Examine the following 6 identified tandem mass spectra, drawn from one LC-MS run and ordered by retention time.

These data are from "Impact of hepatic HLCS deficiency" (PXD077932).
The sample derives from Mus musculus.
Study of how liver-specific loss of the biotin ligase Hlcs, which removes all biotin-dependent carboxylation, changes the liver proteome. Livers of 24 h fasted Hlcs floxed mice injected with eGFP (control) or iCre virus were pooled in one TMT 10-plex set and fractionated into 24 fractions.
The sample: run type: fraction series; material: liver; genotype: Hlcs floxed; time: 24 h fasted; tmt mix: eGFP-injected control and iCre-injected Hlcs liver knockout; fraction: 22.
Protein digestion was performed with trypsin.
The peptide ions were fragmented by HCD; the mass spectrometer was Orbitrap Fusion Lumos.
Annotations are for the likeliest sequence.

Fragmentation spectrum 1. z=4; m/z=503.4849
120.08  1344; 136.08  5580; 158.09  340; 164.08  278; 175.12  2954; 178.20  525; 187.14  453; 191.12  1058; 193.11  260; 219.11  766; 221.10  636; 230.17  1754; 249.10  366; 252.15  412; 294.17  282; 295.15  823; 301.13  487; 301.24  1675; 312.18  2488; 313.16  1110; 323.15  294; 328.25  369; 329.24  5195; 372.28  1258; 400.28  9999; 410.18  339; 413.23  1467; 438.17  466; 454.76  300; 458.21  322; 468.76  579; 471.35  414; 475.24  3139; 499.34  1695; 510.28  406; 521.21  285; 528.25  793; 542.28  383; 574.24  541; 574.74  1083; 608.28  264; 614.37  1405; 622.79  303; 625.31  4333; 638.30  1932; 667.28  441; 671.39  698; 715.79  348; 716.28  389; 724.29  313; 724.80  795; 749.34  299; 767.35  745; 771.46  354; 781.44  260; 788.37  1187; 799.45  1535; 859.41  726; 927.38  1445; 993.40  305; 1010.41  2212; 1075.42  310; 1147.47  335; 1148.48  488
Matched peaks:
mz,ion
175.12,y1+ +R
312.18,y2+ +H
475.24,y3+ +Y
638.30,y4+ +Y
767.35,y5+ +E
927.38,y6+ +C(cam)
329.24,b1+ +(tmt)-V
400.28,b2+ +A
499.34,b3+ +V
614.37,b4+ +N(deam)
671.39,b5+ +G
799.45,b6+ +Q
468.76,b7++ +H
542.28,b8++ +M(ox)
158.09,y1-NH3+
294.17,y2-H2O+
295.15,y2-NH3+
458.21,y3-NH3+
749.34,y5-H2O+
1010.41,y7-CH4SO+
1147.47,y8-CH4SO+
781.44,b6-H2O+
301.24,a1+
372.28,a2+
471.35,a3+
771.46,a6+
301.13,int. YH
323.15,int. GQH
438.17,int. N(deam)GQH
136.08,immonium Y
230.17,tag ion
1148.48,y8-CH4SO+ isotope
Candidate: (tmt)-VAVN(deam)GQHM(ox)C(cam)EYYHR picked at isotope +1
Conf.: 90%
Other contenders: none close
Chemical formula: C83[13C]4H129N24[15N]O26S2
Monoisotopic mass: 2008.9087 Da
Share of listed intensity explained: 70%
Bond coverage: 13 of 13
Residues the ladder does not order: none

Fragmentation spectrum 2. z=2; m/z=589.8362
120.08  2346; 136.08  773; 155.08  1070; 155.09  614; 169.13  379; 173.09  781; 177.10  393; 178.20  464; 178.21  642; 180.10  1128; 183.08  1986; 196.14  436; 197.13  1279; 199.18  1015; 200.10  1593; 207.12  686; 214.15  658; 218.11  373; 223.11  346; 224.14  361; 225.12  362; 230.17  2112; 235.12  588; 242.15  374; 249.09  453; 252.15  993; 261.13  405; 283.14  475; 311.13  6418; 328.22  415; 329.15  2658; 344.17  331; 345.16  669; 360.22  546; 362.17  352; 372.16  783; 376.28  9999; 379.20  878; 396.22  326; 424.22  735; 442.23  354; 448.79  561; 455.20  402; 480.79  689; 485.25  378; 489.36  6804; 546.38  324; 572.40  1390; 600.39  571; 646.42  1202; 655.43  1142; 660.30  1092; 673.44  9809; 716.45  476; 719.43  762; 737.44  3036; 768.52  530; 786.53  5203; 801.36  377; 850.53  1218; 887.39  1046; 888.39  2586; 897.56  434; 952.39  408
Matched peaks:
mz,ion
376.28,y1+ +K(tmt)
489.36,y2+ +L
737.44,y4+ +M(ox)T
850.53,y5+ +L
329.15,b3+ +EAQ
442.23,b4+ +L
572.40,y3-H2O+
673.44,y4-CH4SO+
719.43,y4-H2O+
360.22,y4-H2O++
786.53,y5-CH4SO+
480.79,y6-H2O++
183.08,b2-H2O+
311.13,b3-H2O+
424.22,b4-H2O+
173.09,a2+
200.10,int. AQ
214.15,int. QL-CO
242.15,int. QL
249.09,int. M(ox)T
261.13,int. LM(ox)
362.17,int. LM(ox)T
230.17,tag ion
Candidate: EAQLM(ox)TLK(tmt)
Conf.: 98%
Other contenders: none close
Chemical formula: C48[13C]4H92N11[15N]O16S
Monoisotopic mass: 1177.6580 Da
Share of listed intensity explained: 66%
Bond coverage: 4 of 7
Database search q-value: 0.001
Residues the ladder does not order: E1-Q3, M5-T6

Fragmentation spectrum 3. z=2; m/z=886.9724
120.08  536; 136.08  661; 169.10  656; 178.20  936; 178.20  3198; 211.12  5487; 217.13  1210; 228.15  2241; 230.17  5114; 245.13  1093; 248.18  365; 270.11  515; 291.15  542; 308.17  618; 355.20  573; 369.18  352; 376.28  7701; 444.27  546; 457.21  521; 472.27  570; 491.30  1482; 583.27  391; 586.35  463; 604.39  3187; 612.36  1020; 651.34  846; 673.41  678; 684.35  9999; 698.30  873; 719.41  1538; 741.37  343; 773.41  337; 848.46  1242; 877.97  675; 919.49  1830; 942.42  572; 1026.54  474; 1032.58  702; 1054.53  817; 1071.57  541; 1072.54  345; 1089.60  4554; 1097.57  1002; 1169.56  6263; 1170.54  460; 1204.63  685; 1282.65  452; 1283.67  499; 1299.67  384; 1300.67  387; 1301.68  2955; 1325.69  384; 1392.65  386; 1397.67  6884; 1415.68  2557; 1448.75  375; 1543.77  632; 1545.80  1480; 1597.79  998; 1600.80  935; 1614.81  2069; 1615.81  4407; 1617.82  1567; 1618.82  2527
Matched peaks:
mz,ion
376.28,y1+ +K(tmt)
491.30,y2+ +D
604.39,y3+ +I
719.41,y4+ +D
848.46,y5+ +E
919.49,y6+ +A
1032.58,y7+ +L
1089.60,y8+ +G
1204.63,y9+ +D
1301.68,y10+ +P
651.34,y10++
1448.75,y11+ +F
1545.80,y12+ +P
773.41,y12++
228.15,b2+ +AR
472.27,b4+ +PF
684.35,b6+ +PD
741.37,b7+ +G
1054.53,b10+ +LAE
1169.56,b11+ +D
1282.65,b12+ +I
1397.67,b13+ +D
1283.67,y10-H2O+
211.12,b2-NH3+
308.17,b3-NH3+
444.27,a4+
1026.54,a10+
877.97,prec-H2O++
217.13,int. PF-CO
245.13,int. PF
270.11,int. PDG
457.21,int. PFPD
583.27,int. PDGLAE
120.08,immonium F
230.17,tag ion
Candidate: ARPFPDGLAEDIDK(tmt)
Conf.: 99%
Other contenders: none close
Chemical formula: C76[13C]4H126N19[15N]O25
Monoisotopic mass: 1771.9308 Da
Share of listed intensity explained: 71%
Bond coverage: 12 of 13
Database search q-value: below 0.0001
Residues the ladder does not order: A1-R2

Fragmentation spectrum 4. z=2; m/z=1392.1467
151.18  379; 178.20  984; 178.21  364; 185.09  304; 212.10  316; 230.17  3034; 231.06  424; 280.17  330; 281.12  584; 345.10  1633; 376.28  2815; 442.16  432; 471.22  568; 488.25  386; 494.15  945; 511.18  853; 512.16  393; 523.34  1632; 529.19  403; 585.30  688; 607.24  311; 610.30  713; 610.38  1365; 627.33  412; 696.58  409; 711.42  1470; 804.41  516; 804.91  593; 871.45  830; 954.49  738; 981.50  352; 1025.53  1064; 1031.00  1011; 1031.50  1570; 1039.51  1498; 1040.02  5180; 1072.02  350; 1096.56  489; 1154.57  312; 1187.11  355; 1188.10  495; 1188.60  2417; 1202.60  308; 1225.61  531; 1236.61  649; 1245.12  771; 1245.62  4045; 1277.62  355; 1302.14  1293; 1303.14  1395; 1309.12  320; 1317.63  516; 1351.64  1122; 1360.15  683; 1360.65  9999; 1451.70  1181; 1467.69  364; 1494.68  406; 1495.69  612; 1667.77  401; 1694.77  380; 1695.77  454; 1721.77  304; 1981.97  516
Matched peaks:
mz,ion
376.28,y1+ +K(tmt)
523.34,y2+ +F
610.38,y3+ +S
711.42,y4+ +T
871.45,y5+ +C(cam)
231.06,b2+ +DD
345.10,b3+ +N
442.16,b4+ +P
529.19,b5+ +S
1494.68,b13+
1694.77,b15+ +AE
954.49,y6-CH4SO+
1025.53,y7-CH4SO+
1154.57,y8-CH4SO+
1225.61,y9-CH4SO+
1451.70,y11-CH4SO+
511.18,b5-H2O+
512.16,b5-NH3+
1360.15,prec-CH4SO++
230.17,tag ion
1495.69,b13+ isotope
1695.77,b15+ isotope
Candidate: DDNPSLPPFERPEAEAM(ox)C(cam)TSFK(tmt)
Conf.: 99%
Other contenders: none close
Chemical formula: C117[13C]4H184N29[15N]O41S2
Monoisotopic mass: 2782.2781 Da
Share of listed intensity explained: 33%
Bond coverage: 11 of 21
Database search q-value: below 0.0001
Residues the ladder does not order: L6-E13, A14-E15, A16-M17

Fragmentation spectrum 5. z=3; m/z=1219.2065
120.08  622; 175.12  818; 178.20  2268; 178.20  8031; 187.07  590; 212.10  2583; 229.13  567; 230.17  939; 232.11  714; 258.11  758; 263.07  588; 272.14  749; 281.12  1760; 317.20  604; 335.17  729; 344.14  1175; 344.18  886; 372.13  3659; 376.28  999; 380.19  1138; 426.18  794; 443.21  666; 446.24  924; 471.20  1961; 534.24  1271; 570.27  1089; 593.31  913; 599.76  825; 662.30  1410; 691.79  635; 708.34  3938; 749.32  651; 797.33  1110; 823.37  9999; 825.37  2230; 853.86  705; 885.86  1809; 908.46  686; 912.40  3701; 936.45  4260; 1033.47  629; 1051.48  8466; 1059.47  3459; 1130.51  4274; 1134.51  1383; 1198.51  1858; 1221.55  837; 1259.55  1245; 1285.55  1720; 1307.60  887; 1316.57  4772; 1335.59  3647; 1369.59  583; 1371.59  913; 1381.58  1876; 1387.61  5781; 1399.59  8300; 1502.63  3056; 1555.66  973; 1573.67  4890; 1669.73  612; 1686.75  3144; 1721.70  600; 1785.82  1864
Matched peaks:
mz,ion
175.12,y1+ +R
534.24,y4+ +NMN
662.30,y5+ +Q
825.37,y6+ +Y
912.40,y7+ +S
1059.47,y8+ +F
1130.51,y9+ +A
1259.55,y10+ +E
1316.57,y11+ +G
1387.61,y12+ +A
1502.63,y13+ +D
1573.67,y14+ +A
1686.75,y15+ +I
1785.82,y16+ +V
317.20,b1+ +(tmt)-S
446.24,b2+ +E
593.31,b3+ +F
708.34,b4+ +D
823.37,b5+ +D
936.45,b6+ +I
1051.48,b7+ +D
1198.51,b8+ +M(ox)
1285.55,b9+ +S
1399.59,b10+ +N
272.14,y2-NH3+
1369.59,y12-H2O+
1555.66,y14-H2O+
1033.47,b7-H2O+
1134.51,b8-CH4SO+
1221.55,b9-CH4SO+
1335.59,b10-CH4SO+
1381.58,b10-H2O+
908.46,a6+
1371.59,a10+
187.07,int. AD
212.10,int. NP
258.11,int. ADA
263.07,int. DM(ox)
372.13,int. PNC(cam)
471.20,int. PNC(cam)V
570.27,int. PNC(cam)VV
120.08,immonium F
230.17,tag ion
Candidate: (tmt)-SEFDDIDM(ox)SNPNC(cam)VVIADAGEAFSYQNMNR picked at isotope +1
Conf.: 99%
Other contenders: none close
Chemical formula: C150[13C]4H233N40[15N]O56S3
Monoisotopic mass: 3653.5912 Da
Share of listed intensity explained: 80%
Bond coverage: 24 of 29
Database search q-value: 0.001
Residues the ladder does not order: P11-V14, N27-N29

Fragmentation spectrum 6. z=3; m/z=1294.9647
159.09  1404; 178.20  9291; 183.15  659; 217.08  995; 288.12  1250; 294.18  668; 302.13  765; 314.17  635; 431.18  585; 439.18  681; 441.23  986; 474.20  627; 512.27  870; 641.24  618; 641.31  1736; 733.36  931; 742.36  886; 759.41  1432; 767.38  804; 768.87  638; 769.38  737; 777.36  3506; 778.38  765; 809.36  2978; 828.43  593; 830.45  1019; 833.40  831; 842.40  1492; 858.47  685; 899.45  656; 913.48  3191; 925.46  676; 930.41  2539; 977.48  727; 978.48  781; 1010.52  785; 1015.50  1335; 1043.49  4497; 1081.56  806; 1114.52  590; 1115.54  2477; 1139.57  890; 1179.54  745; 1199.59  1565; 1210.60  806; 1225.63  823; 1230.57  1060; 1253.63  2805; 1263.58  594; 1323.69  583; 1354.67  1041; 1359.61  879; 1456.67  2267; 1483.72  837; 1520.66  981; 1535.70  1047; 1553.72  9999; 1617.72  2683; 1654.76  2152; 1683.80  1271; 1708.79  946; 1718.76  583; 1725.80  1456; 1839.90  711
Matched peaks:
mz,ion
759.41,y6+
830.45,y7+ +A
977.48,y8+ +M(ox)
1179.54,y10+ +SD
1520.66,y13+ +PED
1617.72,y14+ +P
809.36,y14++
1718.76,y15+ +T
217.08,b2+ +SE
288.12,b3+ +A
474.20,b4+ +W
930.41,b8+
1043.49,b9+ +L
1253.63,b11+ +PL
1354.67,b12+ +T
1483.72,b13+ +E
742.36,b13++
1683.80,b15+ +AE
842.40,b15++
913.48,y8-CH4SO+
1115.54,y10-CH4SO+
1230.57,y11-CH4SO+
1359.61,y12-CH4SO+
1456.67,y13-CH4SO+
1553.72,y14-CH4SO+
777.36,y14-CH4SO++
1654.76,y15-CH4SO+
1725.80,y16-CH4SO+
733.36,b13-H2O++
768.87,b14-H2O++
833.40,b15-H2O++
925.46,b17-H2O++
1015.50,a9+
1225.63,a11+
302.13,int. TEA
314.17,int. AEL
431.18,int. TEAE
439.18,int. PPED
441.23,int. PLTE
512.27,int. PLTEA
641.24,int. PPEDSD
641.31,int. PLTEAE
159.09,immonium W
769.38,b14-H2O++ isotope
978.48,y8+ isotope
Candidate: SEAWADNRLPLTEAELALIATPPEDSDM(ox)ASLQQQR
Conf.: 90%
Other contenders: none close
Chemical formula: C165H264N46O60S
Monoisotopic mass: 3881.8742 Da
Share of listed intensity explained: 75%
Bond coverage: 16 of 34
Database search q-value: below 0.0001
Residues the ladder does not order: S1-E2, A5-R8, P10-L11, A14-E15, L16-A20, P23-D25, S26-D27, S30-R35